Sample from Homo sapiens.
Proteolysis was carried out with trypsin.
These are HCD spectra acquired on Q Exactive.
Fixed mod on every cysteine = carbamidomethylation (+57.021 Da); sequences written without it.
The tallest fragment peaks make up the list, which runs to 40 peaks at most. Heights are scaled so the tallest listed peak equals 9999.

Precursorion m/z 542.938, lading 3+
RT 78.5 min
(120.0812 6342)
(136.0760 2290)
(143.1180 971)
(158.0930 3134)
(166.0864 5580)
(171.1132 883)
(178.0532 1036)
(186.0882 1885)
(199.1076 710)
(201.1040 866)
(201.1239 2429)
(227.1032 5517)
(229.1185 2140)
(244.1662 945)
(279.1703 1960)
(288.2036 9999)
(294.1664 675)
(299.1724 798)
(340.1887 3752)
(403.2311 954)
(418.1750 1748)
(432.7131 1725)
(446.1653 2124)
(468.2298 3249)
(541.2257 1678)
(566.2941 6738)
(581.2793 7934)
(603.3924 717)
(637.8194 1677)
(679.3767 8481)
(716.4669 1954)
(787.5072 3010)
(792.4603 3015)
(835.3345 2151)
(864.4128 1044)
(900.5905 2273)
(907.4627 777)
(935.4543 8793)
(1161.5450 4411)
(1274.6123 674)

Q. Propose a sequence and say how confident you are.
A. {"VEGCFNQLLYDIR": "firm"}

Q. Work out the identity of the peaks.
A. 288.2036 (y2), 403.2311 (y3), 566.2941 (y4), 679.3767 (y5), 340.1887 (y5^2+), 792.4603 (y6), 229.1185 (b2), 446.1653 (b4), 835.3345 (b7), 158.0930 (y1-NH3), 201.1239 (a2), 418.1750 (a4), 120.0812 (imm(F)), 136.0760 (imm(Y))
Likely interfering peptide: NALALFVLPK [z=2] - 186.0882 (b2), 244.1662 (y2), 299.1724 (b3), 716.4669 (y6), 787.5072 (y7), 900.5905 (y8)